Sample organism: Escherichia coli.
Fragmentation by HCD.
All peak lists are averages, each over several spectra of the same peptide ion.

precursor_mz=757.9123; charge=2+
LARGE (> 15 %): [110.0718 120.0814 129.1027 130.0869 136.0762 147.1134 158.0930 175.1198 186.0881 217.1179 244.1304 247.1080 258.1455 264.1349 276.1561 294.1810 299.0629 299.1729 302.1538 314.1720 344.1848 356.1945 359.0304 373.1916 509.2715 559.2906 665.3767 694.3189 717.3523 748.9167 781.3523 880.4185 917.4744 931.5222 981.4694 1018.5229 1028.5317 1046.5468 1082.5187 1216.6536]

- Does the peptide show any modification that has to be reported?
  No, none.

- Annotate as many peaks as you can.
  - 147.11: y_1 +K
- 276.16: y_2 +E
- 931.52: y_8
- 1046.55: y_9 +D
- 1216.65: y_11 +GI
- 665.38: y_12++ +L
- 186.09: b_2 +NA
- 299.17: b_3 +L
- 356.19: b_4 +G
- 129.10: y_1-H2O
- 130.09: y_1-NH3
- 258.15: y_2-H2O
- 1028.53: y_9-H2O
- 158.09: a_2
- 748.92: precursor-H2O++

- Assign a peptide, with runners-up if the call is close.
  NALGIDAVREVTEK (prob. 99%)

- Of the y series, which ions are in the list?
  y1, y2, y8, y9, y11 and y12.

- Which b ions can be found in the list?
  b2, b3 and b4.

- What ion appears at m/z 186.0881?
  The peak at m/z 186.0881 comes from b_2, that is, the first 2 residues (NA), charge 1+.